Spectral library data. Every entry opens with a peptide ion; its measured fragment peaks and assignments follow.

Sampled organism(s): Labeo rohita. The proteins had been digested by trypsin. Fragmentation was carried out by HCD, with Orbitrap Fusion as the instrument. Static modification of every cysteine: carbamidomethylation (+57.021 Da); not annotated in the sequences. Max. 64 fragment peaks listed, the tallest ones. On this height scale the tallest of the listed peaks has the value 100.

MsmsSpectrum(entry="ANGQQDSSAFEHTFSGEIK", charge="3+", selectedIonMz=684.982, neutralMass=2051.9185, MZ=[101.070,102.054,110.070,120.080,127.086,129.101,130.085,136.074,141.065,147.111,155.079,160.858,169.059,173.128,173.468,173.486,175.118,185.089,186.085,201.122,243.107,260.195,278.150,285.190,288.201,354.137,359.024,429.087,459.737,523.191,663.330,673.961,676.830,680.355,720.332,777.850,781.398,782.413,833.370,833.867,834.029,841.880,918.450,934.415,937.434,1047.504,1050.544,1083.473,1084.475], y=[15,13,24,23,16,58,19,37,20,45,12,10,31,10,100,20,24,12,43,18,48,38,18,16,32,15,19,15,14,14,30,24,32,20,32,43,24,30,57,66,16,26,28,21,15,25,26,25,36], annotation=["immonium Q","immonium E","immonium H","immonium F","","y1-H2O","y1-NH3","","","y1","","","b2-NH3","","","","","","b2","","b3","y2","","","","b4-NH3","","","y8++","","y6-NH3","","y12++","y6","y13++","y14++","y7","","y15-NH3++","y15-NH3++ isotope","","y15++","y8","y17++","","y9","","",""])
Estimated probability: 99%

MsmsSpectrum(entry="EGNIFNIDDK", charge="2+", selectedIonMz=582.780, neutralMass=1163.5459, MZ=[102.054,120.080,129.101,130.085,133.042,136.075,143.117,147.112,157.060,169.059,173.460,173.479,175.117,183.111,185.054,190.063,197.127,200.138,201.122,202.081,226.117,228.133,230.075,244.164,249.120,249.157,262.138,272.160,283.102,289.131,301.112,317.124,325.113,333.153,333.212,343.120,351.164,368.190,375.200,377.164,386.203,396.183,490.244,498.232,604.291,617.356,622.340,622.841,630.375,678.886,679.377,689.394,714.910,715.408,751.356,758.448,802.473,846.444,847.445,864.441,887.512,888.514,889.504,962.498], y=[11,49,53,12,16,16,21,36,14,21,34,96,12,10,19,16,9,22,9,18,9,16,17,34,13,10,24,9,66,45,30,15,9,10,11,9,21,35,9,35,9,13,25,13,39,15,12,13,34,14,15,22,9,17,100,10,15,36,40,16,11,19,12,10], annotation=["a1","immonium F","y1-H2O","y1-NH3","","","","y1","","b2-H2O","","","","","","","","","","","","","","","","","y2","","b3-H2O","","b3","","","","","","","","int NIF","y3","","b4-H2O","y4","","y5","","","","","","","","","","y6","","","","","y7","","","",""])
Estimated probability: 99%

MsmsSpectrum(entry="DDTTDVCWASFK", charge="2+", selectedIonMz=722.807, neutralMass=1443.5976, MZ=[120.080,129.101,130.085,131.117,136.074,147.111,159.090,173.475,185.054,185.090,185.163,203.065,203.101,217.079,225.121,228.133,231.059,242.148,264.132,286.100,294.179,300.115,301.185,311.170,313.185,314.096,318.127,332.106,375.131,381.210,384.258,397.132,412.252,415.143,417.209,418.150,433.157,445.208,447.184,452.247,462.242,512.157,530.169,548.182,589.768,603.335,638.325,706.370,713.357,713.874,798.353,817.406,854.417,870.438,897.419,921.458,970.532,971.547,1012.446,1034.540,1113.489,1133.607,1204.642,1214.524], y=[15,26,12,27,13,28,13,69,26,22,11,33,13,12,21,10,57,72,16,16,27,11,16,10,66,36,15,32,13,54,11,13,22,25,22,11,10,11,10,38,13,15,18,11,10,30,39,71,11,14,100,12,11,42,53,54,13,12,92,67,59,41,86,11], annotation=["immonium F","y1-H2O","y1-NH3","","","y1","immonium W","","","int TT-H2O","","a2","int TT","int DT","","","b2","","","","y2","int DTT-H2O","","","","b3-H2O","int DTT","b3","int DVC","y3","","","","b4-H2O","","int CWA","b4","","","y4","","","b5-H2O","b5","","","y5","","","","y6","","","","y7","","","","y8","","y9","","",""])
Estimated probability: 99%

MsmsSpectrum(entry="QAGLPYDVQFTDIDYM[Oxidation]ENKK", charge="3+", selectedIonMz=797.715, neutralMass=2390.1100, MZ=[101.070,120.080,127.086,129.101,130.085,133.042,136.075,143.116,147.112,157.097,169.132,172.107,173.459,173.478,175.118,200.102,201.123,230.113,233.129,240.134,257.123,261.123,304.164,325.186,328.114,350.134,352.195,370.209,376.150,390.207,439.229,441.196,475.215,552.312,570.326,603.282,684.341,727.339,772.436,824.401,828.394,844.408,875.405,881.410,901.474,927.489,943.424,954.474,979.469,1001.521,1003.499,1004.961,1011.466,1011.965,1048.549,1049.548,1130.573,1155.592,1171.542,1190.585,1208.592,1272.591,1355.665,1419.639], y=[15,36,11,52,11,13,54,12,18,12,11,22,34,100,23,22,26,15,15,11,31,13,11,13,16,13,16,15,45,17,12,18,18,21,18,14,33,22,12,13,19,11,11,11,11,41,25,19,26,16,13,13,28,38,22,31,12,14,16,12,12,22,14,21], annotation=["a1","immonium F","","y1-H2O","y1-NH3","","immonium Y","","y1","","","a2","","","","b2","","","","","b3","","","","","","b4-H2O","b4","int PYD","","","","","","","int PYDVQ","","b7-H2O","","","y6","b8","","y14++","","","y7","b9-H2O","y16-CH4SO++","","","","y16++","y16++ isotope","","","","","y9","","","y10","","y11"])
Estimated probability: 99%